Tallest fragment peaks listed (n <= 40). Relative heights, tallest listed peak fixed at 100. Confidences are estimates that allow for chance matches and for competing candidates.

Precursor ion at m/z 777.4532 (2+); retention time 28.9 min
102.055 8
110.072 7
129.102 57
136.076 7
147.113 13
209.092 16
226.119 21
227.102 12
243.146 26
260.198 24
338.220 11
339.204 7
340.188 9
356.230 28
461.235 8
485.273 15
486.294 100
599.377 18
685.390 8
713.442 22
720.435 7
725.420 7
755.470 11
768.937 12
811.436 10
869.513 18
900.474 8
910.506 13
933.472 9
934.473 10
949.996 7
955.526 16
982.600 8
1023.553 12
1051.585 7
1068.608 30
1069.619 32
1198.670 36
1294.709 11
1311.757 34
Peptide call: NKLESLNGVIPEIK
Certainty: very strong, 99%
Mods: none; Elemental formula: C69H120N18O22; Intensity explained: 83%; Protein's organism: Methanococcus maripaludis; Measured neutral mass: 1552.892 Da; Stretches of unproven order: G8-V9, P11-E12
Labelled peaks: 486.29 is y4, 129.10 is y1-H2O, 1198.67 is y11, 1311.76 is y12, 1069.62 is y10, 1068.61 is b10, 356.23 is b3, 243.15 is b2, 260.20 is y2, 226.12 is b2-NH3, 869.51 is y8, 599.38 is y5, 209.09 is internal PE-H2O, 955.53 is b9, 485.27 is b4, 147.11 is y1, 768.94 is prec-NH3²⁺, 227.10 is internal PE, 338.22 is b3-H2O, 755.47 is y7, 1294.71 is b12, 340.19 is internal IPE, 102.06 is E immonium, 685.39 is b6, 982.60 is y9, 1051.59 is b10-NH3, 339.20 is b3-NH3, 720.44 is y13²⁺

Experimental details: The study covers Nitratidesulfovibrio vulgaris str. Hildenborough and Methanococcus maripaludis S2. Sample conditions: treatment: monoculture; material: whole cells; medium: CCMA medium, anaerobic, 37 °C; time: stationary phase. The peptides come from proteins digested with trypsin. The measurements used Orbitrap Exploris 480 as the mass spectrometer and HCD for fragmentation.